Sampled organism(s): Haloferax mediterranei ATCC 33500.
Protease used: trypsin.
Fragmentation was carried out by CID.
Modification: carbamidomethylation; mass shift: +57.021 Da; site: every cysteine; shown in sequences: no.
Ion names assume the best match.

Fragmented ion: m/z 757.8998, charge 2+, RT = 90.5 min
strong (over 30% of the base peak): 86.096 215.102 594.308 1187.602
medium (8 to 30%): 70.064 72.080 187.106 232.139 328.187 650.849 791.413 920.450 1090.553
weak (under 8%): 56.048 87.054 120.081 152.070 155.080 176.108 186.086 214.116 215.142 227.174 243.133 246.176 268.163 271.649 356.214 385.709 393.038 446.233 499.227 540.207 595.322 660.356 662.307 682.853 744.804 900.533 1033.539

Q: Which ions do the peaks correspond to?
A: 232.139 (y2), 791.413 (y7), 920.450 (y8), 1033.539 (y9), 1090.553 (y10), 1187.602 (y11), 594.308 (y11²⁺), 650.849 (y12²⁺), 215.102 (b2), 328.187 (b3), 187.106 (a2), 155.080 (internal PG), 243.133 (internal LE), 70.064 (immonium P), 72.080 (immonium V), 86.096 (immonium L/I)

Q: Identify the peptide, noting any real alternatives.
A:
1. DVLPGLEMDTVLGR, 99%

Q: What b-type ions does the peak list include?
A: b2 and b3.

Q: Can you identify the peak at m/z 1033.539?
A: Ion y9 is the peak at m/z 1033.539: the last 9 residues (LEMDTVLGR), charge 1+.

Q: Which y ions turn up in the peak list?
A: y2, y7, y8, y9, y10, y11 and y12.